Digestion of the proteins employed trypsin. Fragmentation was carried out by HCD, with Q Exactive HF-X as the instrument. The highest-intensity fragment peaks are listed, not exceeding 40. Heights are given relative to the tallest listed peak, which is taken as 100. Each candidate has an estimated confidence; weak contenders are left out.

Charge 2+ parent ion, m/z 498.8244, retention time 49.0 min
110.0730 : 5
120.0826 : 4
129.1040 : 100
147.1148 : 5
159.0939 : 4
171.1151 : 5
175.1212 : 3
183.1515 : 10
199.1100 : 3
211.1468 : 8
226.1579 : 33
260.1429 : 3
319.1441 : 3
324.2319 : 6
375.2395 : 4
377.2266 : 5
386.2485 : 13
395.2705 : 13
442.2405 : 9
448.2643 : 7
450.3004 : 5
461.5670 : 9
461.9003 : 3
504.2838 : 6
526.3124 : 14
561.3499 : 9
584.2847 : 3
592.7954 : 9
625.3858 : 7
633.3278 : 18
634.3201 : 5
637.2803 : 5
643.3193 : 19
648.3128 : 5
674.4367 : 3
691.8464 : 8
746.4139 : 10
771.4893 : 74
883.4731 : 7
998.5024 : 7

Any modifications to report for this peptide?
Nope.

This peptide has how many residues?
9 residues long.

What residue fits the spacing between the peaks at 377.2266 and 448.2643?
Gap of 71.0377 observed, consistent with residue mass 71.0371 for alanine (A).

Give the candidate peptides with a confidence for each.
PKPIIAMVK
Certainty: 99%

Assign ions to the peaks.
129.1040 -> y1-H2O, 147.1148 -> y1, 226.1579 -> b2, 324.2319 -> internal-PII, 377.2266 -> y3, 386.2485 -> y7++, 395.2705 -> internal-PIIA, 448.2643 -> y4, 450.3004 -> y8++, 526.3124 -> internal-PIIAM, 561.3499 -> y5, 625.3858 -> internal-PIIAMV, 674.4367 -> y6, 771.4893 -> y7

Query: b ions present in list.
b2.

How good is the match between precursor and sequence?
m/z calculated: 498.8174. Resulting error: +14.1 ppm.

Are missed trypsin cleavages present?
No missed sites.